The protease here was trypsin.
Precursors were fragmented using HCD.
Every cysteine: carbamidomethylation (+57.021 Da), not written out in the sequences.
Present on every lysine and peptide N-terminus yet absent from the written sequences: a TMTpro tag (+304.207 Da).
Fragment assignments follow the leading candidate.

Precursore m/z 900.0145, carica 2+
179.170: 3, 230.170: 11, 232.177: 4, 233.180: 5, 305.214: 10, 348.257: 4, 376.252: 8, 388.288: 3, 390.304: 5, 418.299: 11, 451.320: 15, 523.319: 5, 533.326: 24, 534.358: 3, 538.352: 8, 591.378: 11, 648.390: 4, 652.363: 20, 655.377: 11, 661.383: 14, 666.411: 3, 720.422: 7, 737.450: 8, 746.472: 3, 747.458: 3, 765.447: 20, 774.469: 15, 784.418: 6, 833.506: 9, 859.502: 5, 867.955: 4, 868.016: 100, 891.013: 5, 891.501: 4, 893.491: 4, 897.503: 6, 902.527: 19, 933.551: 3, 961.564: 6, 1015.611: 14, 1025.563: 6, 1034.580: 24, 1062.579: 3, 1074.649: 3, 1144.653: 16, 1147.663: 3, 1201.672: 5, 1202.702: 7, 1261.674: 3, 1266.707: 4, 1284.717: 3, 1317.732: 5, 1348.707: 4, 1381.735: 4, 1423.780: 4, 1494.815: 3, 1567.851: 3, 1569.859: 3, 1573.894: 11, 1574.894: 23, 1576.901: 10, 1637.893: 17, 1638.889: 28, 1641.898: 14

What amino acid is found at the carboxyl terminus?
Lysine, written K.

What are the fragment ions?
* 451.320 = y1+
* 655.377 = y3+
* 784.418 = y4+
* 897.503 = y5+
* 1025.563 = y6+
* 1266.707 = y8+
* 1381.735 = y9+
* 418.299 = b1+
* 533.326 = b2+
* 661.383 = b3+
* 774.469 = b4+
* 902.527 = b5+
* 1015.611 = b6+
* 1144.653 = b7+
* 1201.672 = b8+
* 1348.707 = b9+
* 534.358 = y2-CH4SO+
* 591.378 = y3-CH4SO+
* 720.422 = y4-CH4SO+
* 833.506 = y5-CH4SO+
* 961.564 = y6-CH4SO+
* 1074.649 = y7-CH4SO+
* 1202.702 = y8-CH4SO+
* 1317.732 = y9-CH4SO+
* 1284.717 = b9-CH4SO+
* 390.304 = a1+
* 746.472 = a4+
* 868.016 = p-CH4SO++
* 891.013 = p-H2O++
* 891.501 = p-NH3++
* 305.214 = whole tag

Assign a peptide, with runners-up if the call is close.
LDQLQLEGM(ox)K (confident)

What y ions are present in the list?
y1, y3, y4, y5, y6, y8 and y9.

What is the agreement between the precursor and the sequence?
The m/z calculates to 900.0151, so the error is -0.6 ppm.

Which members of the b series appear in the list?
b1, b2, b3, b4, b5, b6, b7, b8 and b9.

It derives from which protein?
Calcium-independent phospholipase A2-gamma (Pnpla8, Q8K1N1), residues 721 to 730.